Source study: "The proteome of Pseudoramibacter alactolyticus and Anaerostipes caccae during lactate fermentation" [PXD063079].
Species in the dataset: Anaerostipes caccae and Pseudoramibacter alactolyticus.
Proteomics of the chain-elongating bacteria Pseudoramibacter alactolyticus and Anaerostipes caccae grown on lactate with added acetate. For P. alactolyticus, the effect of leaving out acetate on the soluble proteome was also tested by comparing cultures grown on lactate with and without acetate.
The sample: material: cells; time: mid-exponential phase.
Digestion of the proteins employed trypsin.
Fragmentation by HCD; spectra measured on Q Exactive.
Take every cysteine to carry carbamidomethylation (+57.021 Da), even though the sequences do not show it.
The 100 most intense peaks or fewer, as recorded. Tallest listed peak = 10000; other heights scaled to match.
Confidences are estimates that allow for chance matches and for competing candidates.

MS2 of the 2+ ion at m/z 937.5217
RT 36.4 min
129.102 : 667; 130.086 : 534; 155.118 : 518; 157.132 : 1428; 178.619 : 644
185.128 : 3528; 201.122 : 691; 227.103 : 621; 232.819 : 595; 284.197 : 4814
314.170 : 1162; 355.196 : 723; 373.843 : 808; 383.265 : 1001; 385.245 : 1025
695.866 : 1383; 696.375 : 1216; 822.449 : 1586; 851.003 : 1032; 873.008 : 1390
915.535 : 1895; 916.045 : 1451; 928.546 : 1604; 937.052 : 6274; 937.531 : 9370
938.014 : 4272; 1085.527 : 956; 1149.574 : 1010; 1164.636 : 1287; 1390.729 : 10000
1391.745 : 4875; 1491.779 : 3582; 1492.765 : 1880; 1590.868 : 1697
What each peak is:
822.449	y7
1164.636	y10
1390.729	y12
695.866	y12^2
1491.779	y13
185.128	b2
284.197	b3
383.265	b4
157.132	a2
201.122	internal VT
227.103	internal PE
355.196	internal PEK
Plausible peptides: {"ALVVTPEKVDNVYLSAR": "fairly confident, 90%"}
Mods: none
Formula: C84H140N22O26
Share of listed intensity explained: 41%
Protein's organism: Pseudoramibacter alactolyticus
Measured neutral mass: 1873.029 Da